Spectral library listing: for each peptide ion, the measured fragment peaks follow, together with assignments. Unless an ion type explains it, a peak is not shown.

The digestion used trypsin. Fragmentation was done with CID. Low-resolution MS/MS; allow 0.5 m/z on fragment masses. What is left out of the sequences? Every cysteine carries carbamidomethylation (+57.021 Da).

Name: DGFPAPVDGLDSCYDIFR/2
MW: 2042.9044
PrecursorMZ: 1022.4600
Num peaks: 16
488.2 4 b5
779.1 19 y13^2+
799.4 6 b8
853.9 8 y15-18^2+
863.1 100 y15^2+
936.7 19 y16^2+
960.4 4 y7
1075.2 12 y8
1076.4 4 y8 M+1
1245.5 15 y10
1246.5 6 y10 M+1
1360.5 16 y11
1361.5 7 y11 M+1
1459.8 5 y12
1556.7 29 y13
1557.7 11 y13 M+1
Estimated confidence: very high, 99%

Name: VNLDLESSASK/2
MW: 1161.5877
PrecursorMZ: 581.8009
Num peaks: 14
214.0 20 b2
392.1 10 y4
425.2 9 b4-17
442.2 13 b4
479.2 29 y5
538.3 13 b5-17
572.5 100 precursor-18^2+
608.3 28 y6
721.4 33 y7
722.3 16 y7 M+1
836.4 52 y8
837.5 16 y8 M+1
949.5 78 y9
950.4 30 y9 M+1
Estimated confidence: very high, 99%